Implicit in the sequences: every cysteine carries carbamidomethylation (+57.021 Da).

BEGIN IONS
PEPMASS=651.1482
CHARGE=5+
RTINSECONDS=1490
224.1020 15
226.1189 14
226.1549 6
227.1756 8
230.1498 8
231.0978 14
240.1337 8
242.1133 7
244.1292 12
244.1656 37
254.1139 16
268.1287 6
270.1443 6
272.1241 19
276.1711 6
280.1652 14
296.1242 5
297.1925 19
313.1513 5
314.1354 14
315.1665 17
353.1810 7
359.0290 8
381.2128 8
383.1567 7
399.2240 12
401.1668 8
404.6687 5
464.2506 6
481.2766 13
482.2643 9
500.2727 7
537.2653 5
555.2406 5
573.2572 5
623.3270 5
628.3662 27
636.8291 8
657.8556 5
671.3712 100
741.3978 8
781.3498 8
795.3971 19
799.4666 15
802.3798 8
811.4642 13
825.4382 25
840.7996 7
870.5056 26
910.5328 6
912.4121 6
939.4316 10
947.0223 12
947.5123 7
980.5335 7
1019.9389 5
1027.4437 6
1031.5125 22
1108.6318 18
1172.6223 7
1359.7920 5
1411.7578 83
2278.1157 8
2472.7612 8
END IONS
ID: AAATSTTEPTVTTKPSPAKPAASNTAKPAASTPK
Confidence: 90%
Mods: none
Calculated monoisotopic mass: 3250.7045 Da
Matched intensity: 49%
Bonds covered: 8 of 33
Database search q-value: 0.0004
Precursor neutral mass: 3250.705 Da
Assignments:
226.12  internal AAT-H2O
226.15  y2-H2O
240.13  internal PAA
244.13  internal AAT
244.17  y2
297.19  internal PAK
315.17  b4
353.18  internal PSPA
399.22  internal PTVT
481.28  internal PSPAK
500.27  internal PTVTT
628.37  internal PTVTTK
657.86  y14²⁺
671.37  y7
799.47  y8
870.51  y9
1172.62  y12
1411.76  y15

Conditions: The origin of the sample is Schistosoma mansoni. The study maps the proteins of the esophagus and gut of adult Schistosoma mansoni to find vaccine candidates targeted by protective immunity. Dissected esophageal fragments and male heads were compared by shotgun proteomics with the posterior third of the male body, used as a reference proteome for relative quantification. The sample: material: esophageal fragment; time: adult, 45 days after mouse infection. Digest: trypsin.